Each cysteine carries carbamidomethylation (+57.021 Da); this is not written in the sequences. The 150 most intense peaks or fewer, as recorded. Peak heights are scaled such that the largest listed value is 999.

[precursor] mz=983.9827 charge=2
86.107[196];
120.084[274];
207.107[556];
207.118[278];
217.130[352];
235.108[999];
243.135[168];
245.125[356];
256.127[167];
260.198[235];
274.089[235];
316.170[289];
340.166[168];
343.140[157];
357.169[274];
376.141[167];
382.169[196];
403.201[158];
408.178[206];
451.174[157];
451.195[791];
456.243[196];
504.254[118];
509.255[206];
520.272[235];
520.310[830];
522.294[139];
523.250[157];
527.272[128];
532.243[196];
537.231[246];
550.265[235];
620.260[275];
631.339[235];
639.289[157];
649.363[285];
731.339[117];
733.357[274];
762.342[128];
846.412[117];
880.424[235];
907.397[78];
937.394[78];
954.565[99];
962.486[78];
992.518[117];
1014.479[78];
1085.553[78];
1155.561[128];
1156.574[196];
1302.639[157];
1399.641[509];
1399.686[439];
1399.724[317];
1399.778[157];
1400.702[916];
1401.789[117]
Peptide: SFFSVPFYETIEPYLK - high
Modifications: none
Chemical formula: C98H135N17O26
Calculated mass: 1965.9764 Da
Intensity explained: 34%
Backbone bonds with an ion: 8 of 15
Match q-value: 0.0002
Protein: L-seryl-tRNA(Sec) selenium transferase (selA, A0A6F8ES64)
Taxon: Helicobacter pylori
Neutral mass: 1965.951 Da
Order not shown by the fragments: S1-F2, S4-V5, F7-Y8, E9-I11, P13-Y14, L15-K16
Explained peaks: b2 (235.108), y4 (520.310), b4-H2O (451.195), y11 (1399.724), y5 (649.363), imm(F) (120.084), int. PFYE (537.231), y2 (260.198), b5-H2O (550.265), y5-H2O (631.339), b3 (382.169), y10 (1302.639), y8 (992.518)

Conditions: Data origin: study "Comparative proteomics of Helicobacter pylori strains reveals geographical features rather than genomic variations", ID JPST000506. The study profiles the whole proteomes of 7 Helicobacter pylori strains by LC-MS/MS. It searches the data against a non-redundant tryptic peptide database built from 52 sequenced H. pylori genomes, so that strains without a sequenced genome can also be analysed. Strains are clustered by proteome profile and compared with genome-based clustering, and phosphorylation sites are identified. For digestion, trypsin was used.